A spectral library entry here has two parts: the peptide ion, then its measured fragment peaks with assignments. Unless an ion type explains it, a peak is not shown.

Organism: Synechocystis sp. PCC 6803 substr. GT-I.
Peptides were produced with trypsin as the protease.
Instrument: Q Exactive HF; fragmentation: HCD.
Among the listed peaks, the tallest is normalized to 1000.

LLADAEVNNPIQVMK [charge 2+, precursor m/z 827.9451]
(129.102 89) y1-H2O
(147.113 195) y1
(199.181 1000) a2
(201.087 96) AE internal
(227.175 828) b2
(258.108 136) ADA internal
(278.153 321) y2
(298.213 126) b3
(300.155 259) LAD internal
(316.113 100) DAE internal
(339.203 133) PIQ internal
(371.193 165) LADA internal
(377.222 219) y3
(387.151 141) ADAE internal
(413.241 204) b4
(438.271 117) PIQV internal
(505.281 275) y4
(613.320 159) b6
(715.417 608) y6
(940.475 88) b9
(943.503 735) y8
(1042.571 549) y9
(1171.614 383) y10
(1242.651 307) y11
(1357.679 340) y12
(1428.716 532) y13
Est. probability: 0.99

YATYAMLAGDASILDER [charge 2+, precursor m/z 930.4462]
(136.076 238) Y immonium
(175.119 182) y1
(207.113 138) a2
(235.108 248) b2
(318.145 252) b3-H2O
(336.156 355) b3
(366.148 106) YAM internal
(407.193 138) ATYA internal
(419.189 91) y3
(532.275 97) y4
(552.246 119) b5-H2O
(683.284 96) b6-H2O
(732.394 85) y6
(803.426 389) y7
(918.454 158) y8
(975.474 1000) y9
(1046.512 974) y10
(1159.597 648) y11
(1290.637 504) y12
(1361.674 324) y13
Est. probability: 0.99